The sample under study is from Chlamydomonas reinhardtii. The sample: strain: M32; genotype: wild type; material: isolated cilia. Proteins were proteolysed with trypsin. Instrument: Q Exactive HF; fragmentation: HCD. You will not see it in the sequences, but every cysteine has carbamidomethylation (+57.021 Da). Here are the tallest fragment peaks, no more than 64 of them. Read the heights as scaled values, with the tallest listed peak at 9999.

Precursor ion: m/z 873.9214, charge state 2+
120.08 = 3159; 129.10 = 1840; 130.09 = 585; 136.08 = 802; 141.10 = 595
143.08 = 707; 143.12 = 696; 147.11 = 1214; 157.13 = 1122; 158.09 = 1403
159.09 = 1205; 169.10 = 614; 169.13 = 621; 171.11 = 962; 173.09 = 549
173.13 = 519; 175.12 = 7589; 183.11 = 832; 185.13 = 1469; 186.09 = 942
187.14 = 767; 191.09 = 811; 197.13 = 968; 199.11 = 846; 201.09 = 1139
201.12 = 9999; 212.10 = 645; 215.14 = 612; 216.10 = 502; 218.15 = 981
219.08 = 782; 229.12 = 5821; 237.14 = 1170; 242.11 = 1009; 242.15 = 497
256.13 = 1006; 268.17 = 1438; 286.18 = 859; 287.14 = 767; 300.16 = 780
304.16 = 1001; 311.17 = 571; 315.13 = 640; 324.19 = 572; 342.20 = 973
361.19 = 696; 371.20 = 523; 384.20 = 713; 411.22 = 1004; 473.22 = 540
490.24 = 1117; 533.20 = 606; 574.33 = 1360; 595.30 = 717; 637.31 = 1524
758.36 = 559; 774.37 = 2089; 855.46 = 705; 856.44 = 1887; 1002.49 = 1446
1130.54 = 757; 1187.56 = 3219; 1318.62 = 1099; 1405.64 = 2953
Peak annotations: 175.12 is y1+; 304.16 is y2+; 490.24 is y3+; 637.31 is y4+; 774.37 is y5+; 1002.49 is y7+; 1130.54 is y8+; 1187.56 is y9+; 1318.62 is y10+; 1405.64 is y11+; 229.12 is b2+; 342.20 is b3+; 158.09 is y1-NH3+; 287.14 is y2-NH3+; 473.22 is y3-NH3+; 324.19 is b3-H2O+; 411.22 is b4-H2O+; 201.12 is a2+; 186.09 is int. GQ; 191.09 is int. SM-CO; 219.08 is int. SM; 237.14 is int. VH; 315.13 is int. GQE; 384.20 is int. VHF; 120.08 is immonium F; 159.09 is immonium W
Best match: DLLSMGQEVHFWER, 99%
Modifications: none
Molecular formula: C78H115N21O23S
Mass error: +5.0 ppm
Share of listed intensity explained: 62%
Cleavages seen: 11 of 13
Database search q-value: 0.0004
Organism: Chlamydomonas reinhardtii
Neutral mass: 1745.828 Da
Order not shown by the fragments: D1-L2, E8-V9